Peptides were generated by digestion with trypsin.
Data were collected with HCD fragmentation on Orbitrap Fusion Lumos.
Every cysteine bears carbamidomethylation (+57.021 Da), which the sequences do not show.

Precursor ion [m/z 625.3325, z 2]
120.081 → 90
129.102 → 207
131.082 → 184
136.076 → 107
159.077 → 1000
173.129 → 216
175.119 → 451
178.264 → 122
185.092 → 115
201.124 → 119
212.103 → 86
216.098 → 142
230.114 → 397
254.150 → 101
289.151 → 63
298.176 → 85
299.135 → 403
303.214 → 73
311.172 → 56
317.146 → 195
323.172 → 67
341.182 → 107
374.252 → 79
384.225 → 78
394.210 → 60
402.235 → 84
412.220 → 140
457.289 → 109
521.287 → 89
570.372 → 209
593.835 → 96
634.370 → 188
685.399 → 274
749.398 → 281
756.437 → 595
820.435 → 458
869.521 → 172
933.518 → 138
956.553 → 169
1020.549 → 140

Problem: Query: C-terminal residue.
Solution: Arginine, i.e. R.

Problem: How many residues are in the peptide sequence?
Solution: Its length is 12 residues.

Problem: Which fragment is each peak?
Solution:
* 175.119 = y1
* 303.214 = y2
* 374.252 = y3
* 521.287 = y4
* 634.370 = y5
* 749.398 = y6
* 820.435 = y7
* 933.518 = y8
* 1020.549 = y9
* 159.077 = b2
* 230.114 = b3
* 317.146 = b4
* 457.289 = y4-CH4SO
* 570.372 = y5-CH4SO
* 685.399 = y6-CH4SO
* 756.437 = y7-CH4SO
* 869.521 = y8-CH4SO
* 956.553 = y9-CH4SO
* 212.103 = b3-H2O
* 299.135 = b4-H2O
* 412.220 = b5-H2O
* 131.082 = a2
* 289.151 = a4
* 173.129 = internal SL-CO
* 201.124 = internal SL
* 216.098 = internal GAS

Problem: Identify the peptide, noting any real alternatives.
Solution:
1. TGASLADIM[Oxidation]AKR (0.99)

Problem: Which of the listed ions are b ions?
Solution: b2, b3 and b4.

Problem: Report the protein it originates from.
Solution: Large ribosomal subunit protein eL24 (RPL24, P83731), residues 83 to 94.